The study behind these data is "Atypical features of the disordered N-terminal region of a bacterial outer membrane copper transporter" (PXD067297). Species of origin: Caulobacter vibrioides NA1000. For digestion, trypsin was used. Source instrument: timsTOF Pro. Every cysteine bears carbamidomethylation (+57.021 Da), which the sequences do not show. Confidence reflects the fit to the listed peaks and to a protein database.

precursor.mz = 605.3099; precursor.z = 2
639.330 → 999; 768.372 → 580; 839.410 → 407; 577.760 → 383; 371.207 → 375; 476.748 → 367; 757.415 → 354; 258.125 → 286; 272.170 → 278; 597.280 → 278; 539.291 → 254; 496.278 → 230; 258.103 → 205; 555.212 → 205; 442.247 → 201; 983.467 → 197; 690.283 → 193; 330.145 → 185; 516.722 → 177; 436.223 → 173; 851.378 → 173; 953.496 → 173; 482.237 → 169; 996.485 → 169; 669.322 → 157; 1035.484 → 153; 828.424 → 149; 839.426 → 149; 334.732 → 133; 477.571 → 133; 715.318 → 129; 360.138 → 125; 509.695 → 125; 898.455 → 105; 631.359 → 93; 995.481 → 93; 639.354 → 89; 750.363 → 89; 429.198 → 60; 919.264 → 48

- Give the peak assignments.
  y6	639.330
y7 +E	768.372
y8 +A	839.410
y9++ +L	476.748
b2 +AW	258.125
b3 +L	371.207
b4 +A	442.247
b9	898.455
b10 +H	1035.484
y7-H2O	750.363

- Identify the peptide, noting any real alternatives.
  1. AWLAENAAAHR (firm, 99%)

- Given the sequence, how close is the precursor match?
  Error in ppm: +0.2 (calculated m/z 605.3098).